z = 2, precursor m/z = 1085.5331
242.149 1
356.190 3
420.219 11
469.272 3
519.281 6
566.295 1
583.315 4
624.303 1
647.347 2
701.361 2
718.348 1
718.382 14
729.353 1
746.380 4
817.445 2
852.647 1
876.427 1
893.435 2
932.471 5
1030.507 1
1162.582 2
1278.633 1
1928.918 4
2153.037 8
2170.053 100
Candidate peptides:
1. LQNLNYFDMVDVAQVGSTR: 0.99
PTMs: none
Molecular formula: C94H148N26O31S
Calculated mass: 2169.0525 Da
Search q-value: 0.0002
Measured neutral mass: 2169.052 Da
Order not fixed by the main ion series: L1-Q2, M9-V10, G16-R19
Peak labels: 420.219 (y4) | 519.281 (y5) | 647.347 (y6) | 718.382 (y7) | 817.445 (y8) | 932.471 (y9) | 1162.582 (y11) | 1928.918 (y17) | 242.149 (b2) | 356.190 (b3) | 469.272 (b4) | 583.315 (b5) | 746.380 (b6) | 893.435 (b7) | 701.361 (y7-NH3) | 566.295 (b5-NH3) | 729.353 (b6-NH3) | 876.427 (b7-NH3) | 2170.053 (precursor)

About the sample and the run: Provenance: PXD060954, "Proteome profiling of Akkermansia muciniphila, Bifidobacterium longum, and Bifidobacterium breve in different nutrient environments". This one is from Akkermansia muciniphila ATCC BAA-835. The digestion used trypsin. Instrument | timsTOF Pro.